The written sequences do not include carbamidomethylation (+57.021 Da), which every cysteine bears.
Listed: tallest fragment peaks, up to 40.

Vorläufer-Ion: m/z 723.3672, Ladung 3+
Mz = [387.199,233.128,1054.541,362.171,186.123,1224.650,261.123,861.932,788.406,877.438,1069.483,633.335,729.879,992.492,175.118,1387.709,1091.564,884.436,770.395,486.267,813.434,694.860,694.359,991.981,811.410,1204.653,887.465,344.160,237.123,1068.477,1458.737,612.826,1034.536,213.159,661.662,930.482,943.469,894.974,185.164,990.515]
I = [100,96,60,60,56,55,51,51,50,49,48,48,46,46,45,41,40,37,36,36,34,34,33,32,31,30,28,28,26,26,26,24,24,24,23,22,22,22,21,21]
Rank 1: GKPYTYAYGLGLNHFVPDR - 99%
Monoisotopic mass: 2167.0851 Da
Precursor error: -2.4 ppm
Share of listed intensity explained: 68%
Bond coverage: 14 of 18
Protein's organism: Homo sapiens
Neutral mass: 2167.080 Da
Peptide ends: one end was not made by the enzyme
Stretches of unproven order: G1-K2, G9-L10, G11-L12, P17-D18
Fragment annotation: 175.118 (y1+) | 186.123 (b2+) | 233.128 (int(PY-CO)) | 261.123 (int(PY)) | 344.160 (int(PYT-H2O)) | 362.171 (int(PYT)) | 387.199 (y3+) | 486.267 (y4+) | 612.826 (y11++) | 633.335 (y5+) | 661.662 (y17+++) | 694.359 (y12++) | 694.860 (y12++ isotope) | 729.879 (y13++) | 770.395 (y6+) | 811.410 (y14++) | 861.932 (y15++) | 884.436 (y7+) | 943.469 (y16++) | 991.981 (y17++) | 1054.541 (y9+) | 1224.650 (y11+) | 1387.709 (y12+) | 1458.737 (y13+)

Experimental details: The material is from Homo sapiens. Experimental condition: material: retinal pigment epithelium, organelle-enriched fraction; clinical group: early AMD (Minnesota Grading System stage 2). enzyme=trypsin. Source instrument: Orbitrap Fusion Lumos.